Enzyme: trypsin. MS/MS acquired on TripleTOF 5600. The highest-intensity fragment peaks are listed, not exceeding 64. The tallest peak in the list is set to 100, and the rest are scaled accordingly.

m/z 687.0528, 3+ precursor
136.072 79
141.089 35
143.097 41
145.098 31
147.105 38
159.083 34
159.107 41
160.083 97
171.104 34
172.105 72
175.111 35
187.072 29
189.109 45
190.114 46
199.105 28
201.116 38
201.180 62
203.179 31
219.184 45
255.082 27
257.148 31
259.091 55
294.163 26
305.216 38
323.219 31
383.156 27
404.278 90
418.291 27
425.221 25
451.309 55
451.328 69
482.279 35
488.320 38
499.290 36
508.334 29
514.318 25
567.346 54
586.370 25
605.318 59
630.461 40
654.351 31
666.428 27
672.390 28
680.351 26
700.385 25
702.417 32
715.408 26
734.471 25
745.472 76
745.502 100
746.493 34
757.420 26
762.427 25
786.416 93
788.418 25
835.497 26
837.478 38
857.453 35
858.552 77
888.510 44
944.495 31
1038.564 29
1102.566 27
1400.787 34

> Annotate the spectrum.
499.290 y5 | 786.416 y8 +N[Deamidated]AT | 857.453 y9 +A | 944.495 y10 +S | 1102.566 y12 +SA | 404.278 b1 +[iTRAQ8plex]-V | 630.461 b3 +LL | 745.472 b4 +D | 858.552 b5 +I | 482.279 y5-NH3 | 654.351 y7-NH3 | 305.216 intact tag

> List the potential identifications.
[iTRAQ8plex]-VLLDIVSASAN[Deamidated]ATPGLGR (prob. 85%) or other (prob. 15%)

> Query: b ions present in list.
b1, b3, b4 and b5.

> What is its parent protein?
dynamin GTPase (Ahy_A08g040720, A0A445C0J8), residues 534 to 551; it is shared, with other genes numbering 1.

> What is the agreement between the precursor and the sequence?
Compared with the calculated m/z (687.0615), the error amounts to -12.7 ppm.

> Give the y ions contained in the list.
y5, y8, y9, y10 and y12.